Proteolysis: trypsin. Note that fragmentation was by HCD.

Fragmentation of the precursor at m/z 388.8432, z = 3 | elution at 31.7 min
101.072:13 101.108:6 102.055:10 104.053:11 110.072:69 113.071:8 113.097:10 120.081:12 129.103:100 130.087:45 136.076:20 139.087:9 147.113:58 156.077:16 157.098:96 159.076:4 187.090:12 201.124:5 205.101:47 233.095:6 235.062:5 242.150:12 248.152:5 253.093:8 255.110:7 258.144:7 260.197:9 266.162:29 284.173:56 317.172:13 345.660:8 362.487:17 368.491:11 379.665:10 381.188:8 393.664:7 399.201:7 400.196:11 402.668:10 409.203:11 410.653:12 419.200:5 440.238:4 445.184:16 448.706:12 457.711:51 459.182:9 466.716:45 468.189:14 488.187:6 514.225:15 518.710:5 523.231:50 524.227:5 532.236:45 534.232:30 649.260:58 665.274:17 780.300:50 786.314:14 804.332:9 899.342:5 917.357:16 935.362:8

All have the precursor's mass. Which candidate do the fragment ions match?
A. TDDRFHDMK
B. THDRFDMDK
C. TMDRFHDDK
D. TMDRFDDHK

D

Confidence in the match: 99%
Fragment annotation: 101.11 is imm. K, 104.05 is imm. M, 110.07 is imm. H, 120.08 is imm. F, 129.10 is y1-H2O, 130.09 is y1-NH3, 147.11 is y1, 205.10 is a2, 233.10 is b2, 253.09 is internal DH, 266.16 is y2-H2O, 284.17 is y2, 381.19 is y3-H2O, 399.20 is y3, 400.20 is y6-H2O^2, 409.20 is y6^2, 457.71 is y7-H2O^2, 466.72 is y7^2, 514.23 is y4, 523.23 is y8-H2O^2, 532.24 is y8^2, 534.23 is internal DRFD